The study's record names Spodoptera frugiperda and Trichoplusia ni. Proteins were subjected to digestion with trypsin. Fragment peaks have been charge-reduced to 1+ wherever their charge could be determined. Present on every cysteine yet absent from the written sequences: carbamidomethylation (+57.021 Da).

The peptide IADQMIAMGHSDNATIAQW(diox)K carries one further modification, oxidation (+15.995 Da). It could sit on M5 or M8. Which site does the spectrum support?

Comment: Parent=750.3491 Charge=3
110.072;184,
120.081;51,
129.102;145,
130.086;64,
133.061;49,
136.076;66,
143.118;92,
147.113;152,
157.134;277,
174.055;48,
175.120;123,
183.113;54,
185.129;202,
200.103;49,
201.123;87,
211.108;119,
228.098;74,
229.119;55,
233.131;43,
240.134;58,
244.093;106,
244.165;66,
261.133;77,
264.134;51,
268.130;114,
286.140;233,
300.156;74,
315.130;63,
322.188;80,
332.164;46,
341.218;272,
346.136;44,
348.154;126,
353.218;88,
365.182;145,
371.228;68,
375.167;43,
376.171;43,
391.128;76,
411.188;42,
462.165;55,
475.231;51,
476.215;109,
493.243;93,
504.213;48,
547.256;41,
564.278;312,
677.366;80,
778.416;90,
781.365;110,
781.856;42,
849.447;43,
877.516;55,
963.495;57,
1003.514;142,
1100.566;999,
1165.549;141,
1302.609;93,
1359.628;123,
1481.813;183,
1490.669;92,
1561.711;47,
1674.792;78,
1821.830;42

It is on M5, making the peptide IADQM(ox)IAMGHSDNATIAQW(diox)K. Compatible with y14++ at 781.365, y13+ at 1490.669 and y15+ at 1674.792: M5. Not compatible: M8.

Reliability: 0.90
Interpreted peaks:
imm(H): 110.072
y1-H2O+: 129.102
y1-NH3+: 130.086
y1+: 147.113
a2+: 157.134
b2+: 185.129
internal-AQ: 200.103
internal-DQ: 244.093
b3+: 300.156
internal-ADQ: 315.130
internal-M(ox)IA: 332.164
y2-NH3+: 348.154
y2+: 365.182
internal-DQM(ox): 391.128
b4-NH3+: 411.188
internal-ADQM(ox): 462.165
y3-H2O+: 475.231
y3-NH3+: 476.215
y3+: 493.243
internal-DQM(ox)I: 504.213
y4-NH3+: 547.256
y4+: 564.278
y5+: 677.366
y6+: 778.416
y14++: 781.365
y7+: 849.447
y8+: 963.495
y10+: 1165.549
y11+: 1302.609
y12+: 1359.628
y13+: 1490.669
y14+: 1561.711
y15+: 1674.792
y16+: 1821.830